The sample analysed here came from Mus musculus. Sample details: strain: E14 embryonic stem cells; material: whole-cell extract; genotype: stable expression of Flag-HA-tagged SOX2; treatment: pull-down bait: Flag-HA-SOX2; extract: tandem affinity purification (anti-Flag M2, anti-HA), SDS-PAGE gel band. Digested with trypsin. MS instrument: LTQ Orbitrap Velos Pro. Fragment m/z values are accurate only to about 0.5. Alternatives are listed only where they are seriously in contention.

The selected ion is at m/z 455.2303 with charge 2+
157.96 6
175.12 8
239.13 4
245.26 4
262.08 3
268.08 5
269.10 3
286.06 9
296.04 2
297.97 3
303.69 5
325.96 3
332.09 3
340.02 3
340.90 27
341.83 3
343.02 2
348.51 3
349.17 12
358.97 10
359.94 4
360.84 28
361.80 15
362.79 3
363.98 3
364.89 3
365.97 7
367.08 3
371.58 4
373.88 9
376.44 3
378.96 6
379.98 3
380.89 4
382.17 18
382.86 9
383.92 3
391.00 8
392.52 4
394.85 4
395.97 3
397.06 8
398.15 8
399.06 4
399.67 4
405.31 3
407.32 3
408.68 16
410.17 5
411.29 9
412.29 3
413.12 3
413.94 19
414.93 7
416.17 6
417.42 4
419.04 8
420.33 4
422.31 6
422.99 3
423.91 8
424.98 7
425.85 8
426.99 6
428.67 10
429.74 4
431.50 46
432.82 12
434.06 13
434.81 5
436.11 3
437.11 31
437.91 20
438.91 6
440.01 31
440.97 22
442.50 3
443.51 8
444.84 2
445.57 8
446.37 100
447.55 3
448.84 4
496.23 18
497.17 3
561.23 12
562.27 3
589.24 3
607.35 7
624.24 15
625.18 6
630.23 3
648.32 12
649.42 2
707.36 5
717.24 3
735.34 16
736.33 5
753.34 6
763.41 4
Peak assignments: 262.08 is y2 +DK, 358.97 is y3 +P, 496.23 is y4 +H, 624.24 is y5 +Q, 753.34 is y6 +E, 286.06 is b2 +RE, 413.94 is b3 +Q, 648.32 is b5 +HP, 763.41 is b6 +D, 268.08 is b2-H2O, 397.06 is b3-NH3, 630.23 is b5-H2O, 735.34 is y6-H2O or a6, 446.37 is precursor-H2O^2, 414.93 is b3+i, 497.17 is y4+i, 625.18 is y5+i, 649.42 is b5+i
Possible identities:
* REQHPDK (prob. 95%)
PTMs: none; Elemental formula: C37H60N14O13; Error: -0.4 ppm; Share of listed intensity explained: 29%; Cleavages seen: 6 of 6; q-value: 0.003; Protein match: RIKEN cDNA 9430015G10 gene (9430015G10Rik, A2ASP7); Taxon: Mus musculus